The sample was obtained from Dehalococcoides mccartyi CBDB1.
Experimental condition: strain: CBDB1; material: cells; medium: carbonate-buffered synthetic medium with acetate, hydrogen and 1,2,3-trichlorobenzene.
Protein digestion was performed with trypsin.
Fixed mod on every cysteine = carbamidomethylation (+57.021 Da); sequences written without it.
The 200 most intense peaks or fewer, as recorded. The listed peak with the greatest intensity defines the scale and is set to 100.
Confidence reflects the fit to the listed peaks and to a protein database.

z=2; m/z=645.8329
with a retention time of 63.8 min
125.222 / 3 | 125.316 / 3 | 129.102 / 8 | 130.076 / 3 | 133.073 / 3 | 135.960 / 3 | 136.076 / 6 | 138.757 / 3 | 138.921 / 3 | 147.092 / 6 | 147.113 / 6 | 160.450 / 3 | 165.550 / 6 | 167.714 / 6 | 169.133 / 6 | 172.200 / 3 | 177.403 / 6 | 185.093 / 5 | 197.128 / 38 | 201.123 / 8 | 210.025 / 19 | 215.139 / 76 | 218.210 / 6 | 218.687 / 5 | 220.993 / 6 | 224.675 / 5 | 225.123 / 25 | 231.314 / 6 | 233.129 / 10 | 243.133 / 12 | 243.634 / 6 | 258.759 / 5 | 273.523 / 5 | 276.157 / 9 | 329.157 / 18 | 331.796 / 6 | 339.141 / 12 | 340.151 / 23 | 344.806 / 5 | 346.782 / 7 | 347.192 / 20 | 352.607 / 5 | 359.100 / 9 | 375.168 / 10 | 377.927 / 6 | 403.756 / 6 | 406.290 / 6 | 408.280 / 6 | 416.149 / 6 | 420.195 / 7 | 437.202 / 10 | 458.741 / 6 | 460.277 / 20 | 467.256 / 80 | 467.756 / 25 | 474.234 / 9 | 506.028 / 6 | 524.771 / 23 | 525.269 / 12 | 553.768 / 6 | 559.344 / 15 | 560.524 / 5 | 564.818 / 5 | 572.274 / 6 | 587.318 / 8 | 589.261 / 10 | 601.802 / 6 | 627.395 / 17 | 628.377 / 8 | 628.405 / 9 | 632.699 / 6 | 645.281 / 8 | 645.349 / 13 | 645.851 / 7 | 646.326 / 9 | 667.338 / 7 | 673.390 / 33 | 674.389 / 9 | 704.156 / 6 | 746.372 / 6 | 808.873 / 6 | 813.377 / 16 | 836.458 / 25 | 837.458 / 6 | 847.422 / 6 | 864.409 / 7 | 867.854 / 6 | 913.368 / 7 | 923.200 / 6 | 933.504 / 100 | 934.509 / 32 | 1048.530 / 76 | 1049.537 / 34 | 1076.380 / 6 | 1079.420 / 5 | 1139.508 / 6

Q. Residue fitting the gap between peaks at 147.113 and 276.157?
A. The separation is 129.044, consistent with glutamate (E) at residue mass 129.043.

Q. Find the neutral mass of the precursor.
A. In daltons, 1289.651, from (m/z − 1.00728) × 2.

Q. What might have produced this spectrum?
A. EIDPYNVIAEK (99%)

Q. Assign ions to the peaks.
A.
y(1)-H2O: 129.102
imm Y: 136.076
y(1): 147.113
a(2): 215.139
b(2)-H2O: 225.123
b(2): 243.133
y(2): 276.157
b(3)-H2O: 340.151
y(3): 347.192
int(PYN): 375.168
b(4)-H2O: 437.202
y(8)-NH3++: 458.741
y(4): 460.277
y(8)++: 467.256
y(8)++ iso1: 467.756
int(PYNV): 474.234
y(9)++: 524.771
y(9)++ iso1: 525.269
y(5): 559.344
int(PYNVI): 587.318
y(6): 673.390
y(6) iso1: 674.389
b(7)-H2O: 813.377
y(7): 836.458
y(7) iso1: 837.458
y(8): 933.504
y(8) iso1: 934.509
y(9): 1048.530
y(9) iso1: 1049.537

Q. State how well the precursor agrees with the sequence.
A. With a calculated m/z of 645.8324, the error comes to +0.7 ppm.

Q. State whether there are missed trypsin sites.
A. No missed sites.

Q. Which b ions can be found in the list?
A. b2.